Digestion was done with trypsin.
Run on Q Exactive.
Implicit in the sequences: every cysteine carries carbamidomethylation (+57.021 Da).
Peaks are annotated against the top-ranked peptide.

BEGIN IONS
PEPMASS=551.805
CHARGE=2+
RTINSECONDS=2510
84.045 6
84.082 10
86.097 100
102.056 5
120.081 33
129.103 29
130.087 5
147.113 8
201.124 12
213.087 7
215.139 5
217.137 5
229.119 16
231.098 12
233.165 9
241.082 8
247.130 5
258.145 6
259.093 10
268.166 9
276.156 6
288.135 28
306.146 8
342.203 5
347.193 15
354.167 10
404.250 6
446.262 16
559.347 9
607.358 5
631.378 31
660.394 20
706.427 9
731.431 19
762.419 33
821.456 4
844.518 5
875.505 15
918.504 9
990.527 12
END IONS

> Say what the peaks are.
| m/z | ion |
|---|---|
| 84.045 | imm E-H2O |
| 84.082 | imm K-NH3 |
| 86.097 | imm L/I |
| 102.056 | a1 |
| 129.103 | y1-H2O |
| 130.087 | y1-NH3 |
| 147.113 | y1 |
| 215.139 | int. TI |
| 231.098 | a2 |
| 241.082 | b2-H2O |
| 258.145 | y2-H2O |
| 259.093 | b2 |
| 276.156 | y2 |
| 347.193 | y3 |
| 354.167 | b3-H2O |
| 446.262 | y4 |
| 559.347 | y5 |
| 660.394 | y6 |
| 731.431 | y7 |
| 844.518 | y8 |

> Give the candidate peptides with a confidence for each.
EELATIVAEK (secure, 99%)
Likely co-fragmented peptide: LDIMGGLKEK/2 at m/z 552.31, with b2 229.119, b3 342.203, y3 404.250, y6 631.378, y7 762.419, y8 875.505, y9 990.527